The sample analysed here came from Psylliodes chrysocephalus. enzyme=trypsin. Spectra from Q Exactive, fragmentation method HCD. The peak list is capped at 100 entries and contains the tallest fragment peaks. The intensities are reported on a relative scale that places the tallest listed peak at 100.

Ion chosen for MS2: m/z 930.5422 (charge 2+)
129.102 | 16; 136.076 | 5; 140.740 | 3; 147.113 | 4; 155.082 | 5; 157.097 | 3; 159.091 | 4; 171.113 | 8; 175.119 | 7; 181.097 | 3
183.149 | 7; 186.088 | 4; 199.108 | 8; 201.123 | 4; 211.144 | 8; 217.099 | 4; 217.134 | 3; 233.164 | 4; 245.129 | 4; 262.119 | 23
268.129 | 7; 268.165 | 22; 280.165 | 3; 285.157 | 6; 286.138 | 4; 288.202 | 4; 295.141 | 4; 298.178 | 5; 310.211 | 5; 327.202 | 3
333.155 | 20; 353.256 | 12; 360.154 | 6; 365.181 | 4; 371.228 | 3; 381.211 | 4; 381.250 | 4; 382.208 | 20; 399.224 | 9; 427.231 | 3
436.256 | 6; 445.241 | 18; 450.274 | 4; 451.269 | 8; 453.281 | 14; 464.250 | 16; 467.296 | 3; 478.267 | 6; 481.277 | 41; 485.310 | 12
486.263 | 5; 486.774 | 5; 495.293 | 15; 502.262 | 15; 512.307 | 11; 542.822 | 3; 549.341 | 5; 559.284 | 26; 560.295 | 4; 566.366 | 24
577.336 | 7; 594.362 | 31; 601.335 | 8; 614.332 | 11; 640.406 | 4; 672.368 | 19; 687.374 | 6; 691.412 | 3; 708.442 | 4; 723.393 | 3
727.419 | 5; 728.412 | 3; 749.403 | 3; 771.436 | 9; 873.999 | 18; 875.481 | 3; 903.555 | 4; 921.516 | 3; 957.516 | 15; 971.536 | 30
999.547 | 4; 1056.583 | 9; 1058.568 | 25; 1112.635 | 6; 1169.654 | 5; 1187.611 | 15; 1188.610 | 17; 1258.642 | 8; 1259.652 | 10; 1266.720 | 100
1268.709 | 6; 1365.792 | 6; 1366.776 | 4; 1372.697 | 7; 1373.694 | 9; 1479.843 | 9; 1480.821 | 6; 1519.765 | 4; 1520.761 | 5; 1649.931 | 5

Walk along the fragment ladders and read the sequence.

The precursor ion (m/z 930.5422, charge 2+) has a neutral mass of 1859.070 Da.

From the C-terminus, the y series, with water plus one proton (19.018) as its origin:
y1 147.113: +128.095 = K
y ion 445.241: +298.128 = unidentified residues
y ion 502.262: +57.021 = G
y ion 559.284: +57.022 = G
y ion 672.368: +113.084 = L/I
y ion 771.436: +99.068 = V
y ion 957.516: +186.080 = W
y ion 1056.583: +99.067 = V
y ion 1266.720: +210.137 = a mass that would fit L/I + P
y ion 1365.792: +99.072 = V
y ion 1479.843: +114.051 = N
y ion 1649.931: +170.088 = a mass that would fit A + V, or G + L/I
Intact peptide (MH+) less the final y ion: 210.15 = a mass that would fit L/I + P

b-ion ladder, read starting at the N-terminus, from a single proton (1.007):
b2 211.144: +210.137 = a mass that would fit L/I + P
b3 268.165: +57.021 = G
b4 381.250: +113.085 = L/I
b5 495.293: +114.043 = N
b6 594.362: +99.069 = V
b7 691.412: +97.050 = P

From b 691.412, y 1056.583 and the neutral mass: 113.09 = L/I

Putting the steps together: [210.137]GLNVPLVWVLGG[298.128]K. This is not a full sequence. I and L are not distinguished.

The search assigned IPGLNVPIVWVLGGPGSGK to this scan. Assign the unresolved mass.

The gap of 210.137 is IP, calculated 210.137.
The gap of 298.128 is PGSG, calculated 298.128.
Calculated mass 1859.067 Da; observed 1859.070 Da.

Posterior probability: 99%
Labelled peaks: {"y13": 1266.720, "PGLNV internal": 481.277, "b6": 594.362, "y7": 559.284, "a6": 566.366, "b3": 268.165, "PGLN internal": 382.208, "y8": 672.368, "y18^2+": 873.999, "y5": 445.241, "y1-H2O": 129.102, "b5": 495.293, "y10": 957.516, "y6": 502.262, "a4": 353.256, "y9": 771.436, "y15": 1479.843, "y11": 1056.583, "b2": 211.144, "b6-NH3": 577.336, "a2": 183.149, "GLN internal": 285.157, "b5-NH3": 478.267, "y14": 1365.792, "y17": 1649.931, "VPI internal": 310.211, "Imm-W": 159.091, "b4": 381.250, "y1": 147.113, "PIVWVL internal": 708.442, "LNV internal": 327.202, "y5-H2O": 427.231, "a5": 467.296, "b7": 691.412}